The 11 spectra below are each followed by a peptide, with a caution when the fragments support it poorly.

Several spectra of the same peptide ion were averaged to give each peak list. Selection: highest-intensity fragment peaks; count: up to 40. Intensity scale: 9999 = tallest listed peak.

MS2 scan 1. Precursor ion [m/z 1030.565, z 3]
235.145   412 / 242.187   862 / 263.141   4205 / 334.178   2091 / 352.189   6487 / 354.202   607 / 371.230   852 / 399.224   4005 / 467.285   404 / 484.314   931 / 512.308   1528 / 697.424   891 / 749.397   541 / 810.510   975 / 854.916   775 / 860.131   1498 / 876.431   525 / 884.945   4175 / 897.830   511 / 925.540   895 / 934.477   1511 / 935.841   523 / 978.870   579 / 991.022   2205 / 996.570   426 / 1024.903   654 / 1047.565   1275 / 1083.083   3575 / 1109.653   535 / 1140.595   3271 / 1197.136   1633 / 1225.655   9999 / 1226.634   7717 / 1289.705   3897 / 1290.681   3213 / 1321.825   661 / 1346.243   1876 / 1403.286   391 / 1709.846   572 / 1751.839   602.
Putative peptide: GVEILKGLDAILVPGGFGYRGVEGMITTAR (90%)
Calculated monoisotopic mass: 3088.6743 Da
Backbone bonds with an ion: 11 of 29
Protein's organism: Escherichia coli
Identified fragments: 1225.655 [y24 2+]; 884.945 [y17 2+]; 399.224 [b4]; 1289.705 [y25 2+]; 1083.083 [y21 2+]; 1140.595 [y22 2+]; 991.022 [y19 2+]; 1346.243 [y26 2+]; 1197.136 [y23 2+]; 512.308 [b5]; 934.477 [y18 2+]; 1047.565 [y20 2+]; 810.510 [b8]; 484.314 [a5]; 925.540 [b9]; 697.424 [b7]; 242.187 [int LK]; 371.230 [a4]; 1321.825 [b13]; 1024.903 [prec-NH3 3+]; 1751.839 [y17-NH3]; 749.397 [y7]; 1109.653 [b11]; 876.431 [y17-NH3 2+]; 996.570 [b10]

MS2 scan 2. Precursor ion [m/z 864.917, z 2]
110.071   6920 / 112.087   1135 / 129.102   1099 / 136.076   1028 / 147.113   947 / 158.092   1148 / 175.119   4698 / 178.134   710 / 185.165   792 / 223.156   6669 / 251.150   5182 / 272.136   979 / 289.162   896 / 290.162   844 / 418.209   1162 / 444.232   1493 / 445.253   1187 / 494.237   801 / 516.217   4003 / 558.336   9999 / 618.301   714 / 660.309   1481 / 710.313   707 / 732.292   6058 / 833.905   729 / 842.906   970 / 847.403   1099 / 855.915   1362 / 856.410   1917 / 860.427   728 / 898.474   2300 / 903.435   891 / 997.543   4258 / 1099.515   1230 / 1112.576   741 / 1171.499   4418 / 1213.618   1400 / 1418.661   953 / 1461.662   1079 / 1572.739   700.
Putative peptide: HLGADTDVPAGDIGVGGR, carrying a sodium ion in place of a proton (+21.982 Da) at an undetermined site (99%)
Protein's organism: Escherichia coli
Identified fragments: 558.336 [y6]; 110.071 [immonium H]; 223.156 [a2]; 732.292 [b7]; 251.150 [b2]; 175.119 [y1]; 1171.499 [b12]; 997.543 [y11]; 516.217 [b5]; 898.474 [y10]; 856.410 [prec-NH3 2+]; 1213.618 [y13]; 855.915 [prec-H2O 2+]; 445.253 [y5]; 158.092 [y1-NH3]; 112.087 [immonium R-NH3]; 1461.662 [y16-NH3]; 272.136 [y3-NH3]; 289.162 [y3]; 290.162 [b3-H2O]; 1112.576 [y12]

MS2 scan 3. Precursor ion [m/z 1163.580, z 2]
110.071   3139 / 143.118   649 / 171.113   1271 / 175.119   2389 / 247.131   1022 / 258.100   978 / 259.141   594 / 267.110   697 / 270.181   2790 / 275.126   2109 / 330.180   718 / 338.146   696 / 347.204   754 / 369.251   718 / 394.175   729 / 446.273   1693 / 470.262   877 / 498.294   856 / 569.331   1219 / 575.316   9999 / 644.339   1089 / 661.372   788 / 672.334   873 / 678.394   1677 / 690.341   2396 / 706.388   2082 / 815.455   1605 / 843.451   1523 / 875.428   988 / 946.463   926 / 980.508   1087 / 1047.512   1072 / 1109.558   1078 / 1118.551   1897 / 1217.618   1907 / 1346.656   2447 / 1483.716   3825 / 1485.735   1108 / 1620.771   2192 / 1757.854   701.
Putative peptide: GLVVEAHHHEVATAGQN(deam)EVATR (99%)
Calculated monoisotopic mass: 2325.1462 Da
Backbone bonds with an ion: 18 of 21
Protein's organism: Escherichia coli
Identified fragments: 575.316 [y5]; 1483.716 [y14]; 110.071 [immonium H]; 270.181 [b3]; 1346.656 [y13]; 690.341 [y6]; 175.119 [y1]; 1620.771 [y15]; 275.126 [int HH]; 706.388 [b7]; 1217.618 [y12]; 1118.551 [y11]; 446.273 [y4]; 678.394 [a7]; 815.455 [a8]; 843.451 [b8]; 171.113 [b2]; 569.331 [b6]; 980.508 [b9]; 1109.558 [b10]; 1047.512 [y10]; 247.131 [int HH-CO]; 875.428 [y8]; 946.463 [y9]; 672.334 [y6-H2O]; 498.294 [b5]; 347.204 [y3]; 369.251 [b4]; 330.180 [y3-NH3]; 1757.854 [y16]; 267.110 [int HE]; 338.146 [int EAH]; 143.118 [a2]; 259.141 [y2-NH3]

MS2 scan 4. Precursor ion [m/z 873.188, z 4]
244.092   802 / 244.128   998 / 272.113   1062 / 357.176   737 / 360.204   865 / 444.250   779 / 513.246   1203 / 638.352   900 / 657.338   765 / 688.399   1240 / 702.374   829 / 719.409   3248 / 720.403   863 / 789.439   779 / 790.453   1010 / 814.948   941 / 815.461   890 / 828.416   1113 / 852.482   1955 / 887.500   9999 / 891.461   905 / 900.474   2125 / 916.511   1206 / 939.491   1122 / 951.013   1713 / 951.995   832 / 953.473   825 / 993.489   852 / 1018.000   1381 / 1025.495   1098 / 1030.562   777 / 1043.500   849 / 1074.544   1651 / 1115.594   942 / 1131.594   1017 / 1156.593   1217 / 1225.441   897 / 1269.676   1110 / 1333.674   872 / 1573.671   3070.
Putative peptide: GPSAGIAMC(cam)TALVSC(cam)LTGNPVRADVAMTGEITLR (60%)
Identified fragments: 900.474 [y17 2+]; 951.013 [y18 2+]; 688.399 [y6]; 814.948 [y15 2+]; 891.461 [y17-H2O 2+]; 815.461 [y15 2+ isotope]; 789.439 [y7]

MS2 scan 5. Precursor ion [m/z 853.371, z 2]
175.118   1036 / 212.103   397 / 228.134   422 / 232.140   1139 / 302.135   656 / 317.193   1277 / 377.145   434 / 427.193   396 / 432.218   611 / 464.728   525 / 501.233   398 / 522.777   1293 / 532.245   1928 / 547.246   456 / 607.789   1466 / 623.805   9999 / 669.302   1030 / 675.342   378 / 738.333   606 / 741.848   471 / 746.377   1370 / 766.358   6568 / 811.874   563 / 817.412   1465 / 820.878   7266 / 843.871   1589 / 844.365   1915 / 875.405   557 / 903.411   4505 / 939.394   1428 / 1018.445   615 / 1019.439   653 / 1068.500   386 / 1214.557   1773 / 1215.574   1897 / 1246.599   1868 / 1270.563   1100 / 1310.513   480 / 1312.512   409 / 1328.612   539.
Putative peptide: GTAM(ox)N(deam)PVDHPHGGGEGR (99%)
Calculated monoisotopic mass: 1704.7274 Da
Backbone bonds with an ion: 9 of 16
Protein's organism: Escherichia coli
Identified fragments: 766.358 [y8]; 903.411 [y9]; 532.245 [y6]; 844.365 [prec-H2O 2+]; 1215.574 [y12 isotope]; 1214.557 [y12]; 607.789 [y12 2+]; 232.140 [y2]; 175.118 [y1]; 669.302 [y7]; 1019.439 [b10-H2O]; 1018.445 [y10]; 377.145 [b4]; 212.103 [b3-H2O]

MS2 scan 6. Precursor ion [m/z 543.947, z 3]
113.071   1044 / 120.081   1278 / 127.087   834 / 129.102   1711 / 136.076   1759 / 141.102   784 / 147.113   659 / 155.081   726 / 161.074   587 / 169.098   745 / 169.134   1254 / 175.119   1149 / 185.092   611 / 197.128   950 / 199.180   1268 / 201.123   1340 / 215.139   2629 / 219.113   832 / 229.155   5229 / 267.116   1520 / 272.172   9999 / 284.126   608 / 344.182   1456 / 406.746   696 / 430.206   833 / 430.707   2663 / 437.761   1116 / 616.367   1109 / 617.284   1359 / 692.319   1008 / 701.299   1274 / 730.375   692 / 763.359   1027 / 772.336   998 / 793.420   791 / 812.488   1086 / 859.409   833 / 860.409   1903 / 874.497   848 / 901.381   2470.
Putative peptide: GMGGGTGTGAAPVVAEVAK (60%)
Identified fragments: 129.102 [y1-H2O]; 201.123 [y2-NH3]; 616.367 [y6]; 812.488 [y8]; 406.746 [y8 2+]; 147.113 [y1]; 161.074 [a2]

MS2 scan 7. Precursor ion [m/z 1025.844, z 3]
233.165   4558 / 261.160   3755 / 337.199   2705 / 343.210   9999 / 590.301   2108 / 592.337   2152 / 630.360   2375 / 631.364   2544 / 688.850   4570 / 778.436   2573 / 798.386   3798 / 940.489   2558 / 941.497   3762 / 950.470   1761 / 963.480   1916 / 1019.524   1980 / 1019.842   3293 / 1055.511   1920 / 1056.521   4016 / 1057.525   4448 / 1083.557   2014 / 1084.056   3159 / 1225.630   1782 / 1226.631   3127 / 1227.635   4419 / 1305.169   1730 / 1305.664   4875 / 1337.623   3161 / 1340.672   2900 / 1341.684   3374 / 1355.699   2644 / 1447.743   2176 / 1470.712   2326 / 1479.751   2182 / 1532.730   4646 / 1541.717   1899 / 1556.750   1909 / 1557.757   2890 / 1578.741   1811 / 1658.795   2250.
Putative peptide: GLGHTGGTLDKLESIPGFDIFPDDN(deam)RFR (60%)
Identified fragments: 1305.664 [y23 2+]; 1019.842 [prec-H2O 3+]; 1084.056 [y18 2+]; 1479.751 [b15]; 1019.524 [b11-H2O]; 963.480 [y16 2+]; 1578.741 [y13-H2O]

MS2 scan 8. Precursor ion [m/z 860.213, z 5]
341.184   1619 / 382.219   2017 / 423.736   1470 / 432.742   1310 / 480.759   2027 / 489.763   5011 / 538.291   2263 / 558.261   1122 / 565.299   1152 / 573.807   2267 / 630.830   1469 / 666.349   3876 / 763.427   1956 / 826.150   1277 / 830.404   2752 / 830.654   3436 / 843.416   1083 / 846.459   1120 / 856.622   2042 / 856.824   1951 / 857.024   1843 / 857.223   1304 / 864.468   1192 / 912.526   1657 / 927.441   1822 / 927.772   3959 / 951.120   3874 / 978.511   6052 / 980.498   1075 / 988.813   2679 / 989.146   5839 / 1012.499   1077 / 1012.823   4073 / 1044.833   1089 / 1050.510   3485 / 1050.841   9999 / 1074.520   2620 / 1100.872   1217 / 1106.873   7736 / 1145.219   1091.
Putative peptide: HRDLLGATNPAN(deam)ALAGTLRADYADSLTEN(deam)GTHGSDSVESAAR (40%) or HRDLLGATNPANALAGTLRADYADSLTEN(deam)GTHGSDSVESAAR(cit) (20%)
Identified fragments for the first candidate: 978.511 [b9]; 989.146 [y29 3+]; 489.763 [b9 2+]; 1012.823 [y30 3+]; 927.772 [y27 3+]; 573.807 [b11 2+]; 538.291 [b10 2+]; 856.622 [prec-H2O 5+]; 480.759 [b9-H2O 2+]; 382.219 [b7 2+]; 763.427 [b7]; 856.824 [prec-NH3 5+]; 857.024 [prec-NH3 5+ isotope]; 423.736 [b8-H2O 2+]; 432.742 [b8 2+]; 857.223 [prec-NH3 5+ 2nd isotope]; 864.468 [b8]; 565.299 [b11-NH3 2+]; 558.261 [y11 2+]; 846.459 [b8-H2O]; 1145.219 [y34 3+]

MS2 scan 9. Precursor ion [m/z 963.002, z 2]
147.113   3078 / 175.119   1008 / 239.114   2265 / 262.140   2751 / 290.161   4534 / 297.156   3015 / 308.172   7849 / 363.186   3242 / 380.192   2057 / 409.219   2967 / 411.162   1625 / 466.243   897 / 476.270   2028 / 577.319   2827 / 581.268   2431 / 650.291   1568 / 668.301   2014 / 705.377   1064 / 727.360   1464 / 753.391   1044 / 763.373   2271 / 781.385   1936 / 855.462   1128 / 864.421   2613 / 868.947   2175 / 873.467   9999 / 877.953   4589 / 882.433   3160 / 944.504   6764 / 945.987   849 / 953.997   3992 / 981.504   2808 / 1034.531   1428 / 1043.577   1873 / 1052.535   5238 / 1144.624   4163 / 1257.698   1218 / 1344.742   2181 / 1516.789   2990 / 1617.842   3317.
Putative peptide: GIHTGDSITVAPAQTLTDK (99%)
Calculated monoisotopic mass: 1923.9902 Da
Backbone bonds with an ion: 16 of 18
Protein's organism: Escherichia coli
Identified fragments: 873.467 [y8]; 308.172 [b3]; 944.504 [y9]; 1052.535 [b11]; 877.953 [y17 2+]; 290.161 [b3-H2O]; 1144.624 [y11]; 953.997 [prec-H2O 2+]; 1617.842 [y16]; 363.186 [y3]; 882.433 [b9]; 147.113 [y1]; 297.156 [int PAQ]; 1516.789 [y15]; 409.219 [b4]; 577.319 [y5]; 981.504 [b10]; 262.140 [y2]; 864.421 [b9-H2O]; 581.268 [b6]; 763.373 [b8-H2O]; 239.114 [int HT]; 1344.742 [y13]; 868.947 [y17-H2O 2+]; 476.270 [y4]; 668.301 [b7]; 781.385 [b8]; 1043.577 [y10]; 411.162 [int HTGD]; 650.291 [b7-H2O]; 1034.531 [b11-H2O]; 1257.698 [y12]; 855.462 [y8-H2O]; 705.377 [y6]; 753.391 [a8]; 466.243 [b5]

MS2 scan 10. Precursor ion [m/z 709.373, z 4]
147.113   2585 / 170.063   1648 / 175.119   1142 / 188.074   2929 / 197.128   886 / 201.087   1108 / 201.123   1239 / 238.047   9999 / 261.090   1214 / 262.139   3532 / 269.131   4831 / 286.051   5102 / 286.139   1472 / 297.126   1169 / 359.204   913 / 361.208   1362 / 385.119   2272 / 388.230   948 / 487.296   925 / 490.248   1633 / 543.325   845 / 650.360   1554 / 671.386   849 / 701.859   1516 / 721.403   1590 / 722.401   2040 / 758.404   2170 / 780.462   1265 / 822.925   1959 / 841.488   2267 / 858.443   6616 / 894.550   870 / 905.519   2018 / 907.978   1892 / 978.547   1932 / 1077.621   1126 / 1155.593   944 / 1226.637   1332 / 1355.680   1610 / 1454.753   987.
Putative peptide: GVLKPGVELVEPTS(ph)GN(deam)TGIALAYVAAAR (40%) or GVLKPGVELVEPT(ph)SGN(deam)TGIALAYVAAAR (30%) or GVLKPGVELVEPTSGN(deam)T(ph)GIALAYVAAAR (20%)
Protein's organism: Escherichia coli
Identified fragments for the first candidate: 905.519 [y9]; 721.403 [y7]; 650.360 [y6]; 361.208 [y7 2+]; 780.462 [b8]; 175.119 [y1]; 388.230 [y4]; 487.296 [y5]

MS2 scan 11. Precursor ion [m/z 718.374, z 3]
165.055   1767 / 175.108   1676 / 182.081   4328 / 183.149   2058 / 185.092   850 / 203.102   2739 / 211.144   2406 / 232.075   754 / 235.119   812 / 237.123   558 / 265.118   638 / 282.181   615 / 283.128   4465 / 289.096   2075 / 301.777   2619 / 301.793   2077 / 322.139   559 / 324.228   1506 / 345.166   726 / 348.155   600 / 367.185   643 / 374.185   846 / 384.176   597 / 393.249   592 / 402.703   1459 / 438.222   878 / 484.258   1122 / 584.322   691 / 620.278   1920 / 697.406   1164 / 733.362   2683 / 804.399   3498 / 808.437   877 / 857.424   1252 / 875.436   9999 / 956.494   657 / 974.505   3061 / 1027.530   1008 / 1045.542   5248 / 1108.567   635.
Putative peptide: HPQEQLAAVAPLLC(cam)AGITTY (99%)
Calculated monoisotopic mass: 2152.0987 Da
Backbone bonds with an ion: 10 of 19
Protein's organism: Escherichia coli
Identified fragments: 875.436 [b8]; 1045.542 [b10]; 283.128 [y2]; 182.081 [y1]; 804.399 [b7]; 974.505 [b9]; 203.102 [int TT]; 733.362 [b6]; 211.144 [int PL]; 289.096 [int C(cam)AG]; 183.149 [int PL-CO]; 620.278 [b5]; 175.108 [int TT-CO]; 324.228 [int PLL]; 402.703 [b7 2+]; 857.424 [b8-H2O]; 484.258 [int PLLC(cam)]; 1027.530 [b10-H2O]; 438.222 [b8 2+]; 185.092 [int TT-H2O]; 235.119 [b2]; 232.075 [int C(cam)A]; 345.166 [b3-H2O]; 956.494 [b9-H2O]; 367.185 [b6 2+]; 265.118 [y2-H2O]; 1108.567 [y10]; 282.181 [int APL]; 384.176 [y3]

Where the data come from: The sample under study is from Escherichia coli. Fragmentation | HCD.